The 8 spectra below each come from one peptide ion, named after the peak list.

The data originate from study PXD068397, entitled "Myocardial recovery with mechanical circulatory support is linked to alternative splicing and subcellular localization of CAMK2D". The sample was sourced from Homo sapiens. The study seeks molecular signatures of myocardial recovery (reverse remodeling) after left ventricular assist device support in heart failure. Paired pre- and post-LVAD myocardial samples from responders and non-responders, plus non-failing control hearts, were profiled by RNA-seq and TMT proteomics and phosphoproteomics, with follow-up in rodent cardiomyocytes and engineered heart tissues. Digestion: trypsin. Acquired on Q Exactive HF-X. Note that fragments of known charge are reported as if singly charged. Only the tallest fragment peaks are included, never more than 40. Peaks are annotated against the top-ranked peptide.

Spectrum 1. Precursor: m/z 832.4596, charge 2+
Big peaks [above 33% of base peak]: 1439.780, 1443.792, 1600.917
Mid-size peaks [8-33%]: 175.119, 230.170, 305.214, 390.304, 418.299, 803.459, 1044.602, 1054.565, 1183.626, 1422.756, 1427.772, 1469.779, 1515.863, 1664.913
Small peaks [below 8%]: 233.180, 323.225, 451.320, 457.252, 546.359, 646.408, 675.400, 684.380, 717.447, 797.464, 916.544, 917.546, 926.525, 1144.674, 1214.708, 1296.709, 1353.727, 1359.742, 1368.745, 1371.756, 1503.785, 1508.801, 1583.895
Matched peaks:
* 175.119 = y1
* 418.299 = b1
* 546.359 = b2
* 675.400 = b3
* 803.459 = b4
* 916.544 = b5
* 1044.602 = b6
* 1214.708 = b8
* 457.252 = y4-CH4SO
* 684.380 = y6-CH4SO
* 797.464 = y7-CH4SO
* 1054.565 = y9-CH4SO
* 390.304 = a1
* 305.214 = tag ion
Top hit: [TMTpro]-LQEQLQVAQM[Oxidation]R
Confidence in the match: 0.99
Next best: n/a

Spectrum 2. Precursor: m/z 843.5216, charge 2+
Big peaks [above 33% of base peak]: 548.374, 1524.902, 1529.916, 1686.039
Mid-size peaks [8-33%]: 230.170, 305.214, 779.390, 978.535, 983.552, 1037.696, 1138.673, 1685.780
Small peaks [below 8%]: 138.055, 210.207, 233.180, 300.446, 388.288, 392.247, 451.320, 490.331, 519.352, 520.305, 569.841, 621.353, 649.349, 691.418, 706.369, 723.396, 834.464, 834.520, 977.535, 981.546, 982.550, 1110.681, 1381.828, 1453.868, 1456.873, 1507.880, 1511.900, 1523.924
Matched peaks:
* 451.320 = y1
* 548.374 = y2
* 1037.696 = y4
* 519.352 = y4++
* 392.247 = b1
* 520.305 = b2
* 649.349 = b3
* 706.369 = b4
* 1138.673 = b5
* 569.841 = b5++
* 621.353 = a3
* 1110.681 = a5
* 834.520 = prec-H2O++
* 1686.039 = prec
* 305.214 = tag ion
Top hit: [TMTpro]-SQEGK[TMTpro]PK[TMTpro]
Confidence in the match: 0.99
Next best: n/a

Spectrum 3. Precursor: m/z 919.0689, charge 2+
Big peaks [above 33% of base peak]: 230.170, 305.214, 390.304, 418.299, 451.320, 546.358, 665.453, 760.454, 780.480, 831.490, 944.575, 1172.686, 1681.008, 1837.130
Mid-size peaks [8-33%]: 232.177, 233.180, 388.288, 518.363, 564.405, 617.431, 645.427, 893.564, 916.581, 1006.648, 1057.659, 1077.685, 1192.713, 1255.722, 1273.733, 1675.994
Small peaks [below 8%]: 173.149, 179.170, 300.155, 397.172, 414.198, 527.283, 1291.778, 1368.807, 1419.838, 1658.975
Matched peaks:
* 451.320 = y1
* 564.405 = y2
* 665.453 = y3
* 780.480 = y4
* 893.564 = y5
* 1006.648 = y6
* 1077.685 = y7
* 1192.713 = y8
* 1291.778 = y9
* 1419.838 = y10
* 418.299 = b1
* 546.358 = b2
* 645.427 = b3
* 760.454 = b4
* 831.490 = b5
* 944.575 = b6
* 1057.659 = b7
* 1172.686 = b8
* 1273.733 = b9
* 1255.722 = b9-H2O
* 1368.807 = b10-H2O
* 390.304 = a1
* 518.363 = a2
* 617.431 = a3
* 916.581 = a6
* 1837.130 = prec
* 300.155 = int(DAL)
* 414.198 = int(QVDA)
* 305.214 = tag ion
Top hit: [TMTpro]-LQVDALIDTIK[TMTpro]
Confidence in the match: 0.99
Next best: n/a

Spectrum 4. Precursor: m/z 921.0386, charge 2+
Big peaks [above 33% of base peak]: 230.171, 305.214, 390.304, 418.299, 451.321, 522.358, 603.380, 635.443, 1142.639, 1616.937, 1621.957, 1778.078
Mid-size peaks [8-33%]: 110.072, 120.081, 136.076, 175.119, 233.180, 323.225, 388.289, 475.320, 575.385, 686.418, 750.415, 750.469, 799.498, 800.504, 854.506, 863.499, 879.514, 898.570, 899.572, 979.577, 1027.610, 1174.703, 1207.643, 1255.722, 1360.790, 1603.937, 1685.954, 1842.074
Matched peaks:
* 451.321 = y1
* 522.358 = y2
* 635.443 = y3
* 750.469 = y4
* 879.514 = y5
* 418.299 = b1
* 475.320 = b2
* 603.380 = b3
* 750.415 = b4
* 863.499 = b5
* 1174.703 = y8-CH4SO
* 686.418 = b4-CH4SO
* 799.498 = b5-CH4SO
* 898.570 = b6-CH4SO
* 1027.610 = b7-CH4SO
* 1142.639 = b8-CH4SO
* 1255.722 = b9-CH4SO
* 390.304 = a1
* 575.385 = a3
* 305.214 = tag ion
* 899.572 = b6-CH4SO 13C
Top hit: [TMTpro]-LGQM[Oxidation]LVEDIAK[TMTpro]
Confidence in the match: 0.99
Next best: n/a

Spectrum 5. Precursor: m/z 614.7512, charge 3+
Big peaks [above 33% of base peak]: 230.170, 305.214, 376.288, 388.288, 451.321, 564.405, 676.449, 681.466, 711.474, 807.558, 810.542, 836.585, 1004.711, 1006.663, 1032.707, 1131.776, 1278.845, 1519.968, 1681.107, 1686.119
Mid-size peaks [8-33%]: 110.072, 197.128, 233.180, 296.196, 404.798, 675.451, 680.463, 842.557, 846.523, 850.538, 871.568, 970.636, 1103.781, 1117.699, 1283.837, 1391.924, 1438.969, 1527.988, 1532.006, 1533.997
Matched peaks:
* 451.321 = y1
* 564.405 = y2
* 711.474 = y3
* 810.542 = y4
* 1006.663 = y6
* 1438.969 = y7
* 836.585 = b2
* 1032.707 = b4
* 1131.776 = b5
* 1278.845 = b6
* 1391.924 = b7
* 376.288 = a1
* 1004.711 = a4
* 1103.781 = a5
* 197.128 = int(PV)
* 296.196 = int(PVV)
* 305.214 = tag ion
Top hit: [TMTpro]-VK[TMTpro]PVVFLK[TMTpro]
Confidence in the match: 0.99
Next best: n/a

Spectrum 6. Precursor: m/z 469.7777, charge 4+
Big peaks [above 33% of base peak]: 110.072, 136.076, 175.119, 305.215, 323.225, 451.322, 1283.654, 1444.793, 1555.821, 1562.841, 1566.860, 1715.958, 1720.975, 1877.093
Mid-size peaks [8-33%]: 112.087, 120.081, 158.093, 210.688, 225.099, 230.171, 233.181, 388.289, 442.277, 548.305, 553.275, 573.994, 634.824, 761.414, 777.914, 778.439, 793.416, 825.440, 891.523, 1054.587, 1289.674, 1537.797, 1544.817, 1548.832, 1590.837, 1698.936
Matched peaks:
* 451.322 = y1
* 778.439 = b4
* 891.523 = b5
* 1054.587 = b6
* 761.414 = b4-NH3
* 112.087 = immonium R-NH3
* 136.076 = immonium Y
* 305.215 = tag ion
Top hit: [TMTpro]-RTSEIYSQRK[TMTpro]
Confidence in the match: 0.90
Next best: n/a

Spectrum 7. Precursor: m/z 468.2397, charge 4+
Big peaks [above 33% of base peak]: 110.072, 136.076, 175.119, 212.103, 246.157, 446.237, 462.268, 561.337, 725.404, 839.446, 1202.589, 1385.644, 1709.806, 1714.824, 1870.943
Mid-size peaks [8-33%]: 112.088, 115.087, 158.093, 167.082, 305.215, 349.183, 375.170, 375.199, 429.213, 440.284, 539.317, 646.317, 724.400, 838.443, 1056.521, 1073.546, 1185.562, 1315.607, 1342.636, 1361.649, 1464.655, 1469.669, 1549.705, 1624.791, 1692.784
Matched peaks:
* 175.119 = y1
* 246.157 = y2
* 375.199 = y3
* 446.237 = y4
* 646.317 = y6
* 1073.546 = y9
* 1202.589 = y10
* 539.317 = b2
* 1624.791 = b11
* 158.093 = y1-NH3
* 429.213 = y4-NH3
* 1056.521 = y9-NH3
* 1185.562 = y10-NH3
* 1385.644 = y12-NH3
* 440.284 = a1
* 112.088 = immonium R-NH3
* 136.076 = immonium Y
* 305.215 = tag ion
Top hit: [TMTpro]-YAEERDRAEAEAR
Confidence in the match: 0.99
Next best: n/a

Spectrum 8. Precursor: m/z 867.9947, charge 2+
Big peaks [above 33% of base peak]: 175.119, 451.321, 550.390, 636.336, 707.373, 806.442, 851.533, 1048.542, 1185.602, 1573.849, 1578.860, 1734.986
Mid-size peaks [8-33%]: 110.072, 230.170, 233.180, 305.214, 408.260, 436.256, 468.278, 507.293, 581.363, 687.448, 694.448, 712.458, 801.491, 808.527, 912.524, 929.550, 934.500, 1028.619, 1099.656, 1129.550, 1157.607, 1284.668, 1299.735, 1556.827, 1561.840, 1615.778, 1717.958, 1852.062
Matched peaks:
* 451.321 = y1
* 550.390 = y2
* 687.448 = y3
* 801.491 = y4
* 929.550 = y5
* 1028.619 = y6
* 1099.656 = y7
* 1299.735 = y9
* 436.256 = b1
* 507.293 = b2
* 636.336 = b3
* 707.373 = b4
* 806.442 = b5
* 934.500 = b6
* 1048.542 = b7
* 1185.602 = b8
* 1284.668 = b9
* 912.524 = y5-NH3
* 408.260 = a1
* 1157.607 = a8
* 1734.986 = prec
* 110.072 = immonium H
* 305.214 = tag ion
Top hit: [TMTpro]-MAEAVQNHVK[TMTpro]
Confidence in the match: 0.99
Next best: n/a